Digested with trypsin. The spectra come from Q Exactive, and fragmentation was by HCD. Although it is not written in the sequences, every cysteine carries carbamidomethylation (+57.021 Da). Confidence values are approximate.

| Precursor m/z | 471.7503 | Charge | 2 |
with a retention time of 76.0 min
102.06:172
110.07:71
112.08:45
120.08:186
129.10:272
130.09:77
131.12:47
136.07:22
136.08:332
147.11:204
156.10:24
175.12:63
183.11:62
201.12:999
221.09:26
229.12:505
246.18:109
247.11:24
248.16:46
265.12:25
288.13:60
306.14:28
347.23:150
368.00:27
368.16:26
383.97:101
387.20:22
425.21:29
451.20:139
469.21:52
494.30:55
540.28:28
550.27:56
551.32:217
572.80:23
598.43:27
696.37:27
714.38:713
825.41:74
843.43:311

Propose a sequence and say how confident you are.
VEYGFTVK
Probability: 0.99
Also possible: none close

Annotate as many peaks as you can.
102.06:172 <imm E>
110.07:71 <?>
112.08:45 <?>
120.08:186 <imm F>
129.10:272 <y1-H2O>
130.09:77 <y1-NH3>
131.12:47 <?>
136.07:22 <?>
136.08:332 <imm Y>
147.11:204 <y1>
156.10:24 <?>
175.12:63 <?>
183.11:62 <?>
201.12:999 <a2>
221.09:26 <YG internal>
229.12:505 <b2>
246.18:109 <y2>
247.11:24 <?>
248.16:46 <?>
265.12:25 <?>
288.13:60 <GFT-H2O internal>
306.14:28 <GFT internal>
347.23:150 <y3>
368.00:27 <?>
368.16:26 <YGF internal>
383.97:101 <?>
387.20:22 <?>
425.21:29 <?>
451.20:139 <?>
469.21:52 <YGFT internal>
494.30:55 <y4>
540.28:28 <?>
550.27:56 <?>
551.32:217 <y5>
572.80:23 <?>
598.43:27 <?>
696.37:27 <y6-H2O>
714.38:713 <y6>
825.41:74 <y7-H2O>
843.43:311 <y7>

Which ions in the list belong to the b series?
b2.

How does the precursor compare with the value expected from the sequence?
Calc. m/z 471.7502, error +0.2 ppm.

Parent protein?
Complement C4-A (C4a, A0AAQ4VMX2), residues 1613 to 1620; number of other genes with the same peptide: 4.

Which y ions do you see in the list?
y1, y2, y3, y4, y5, y6 and y7.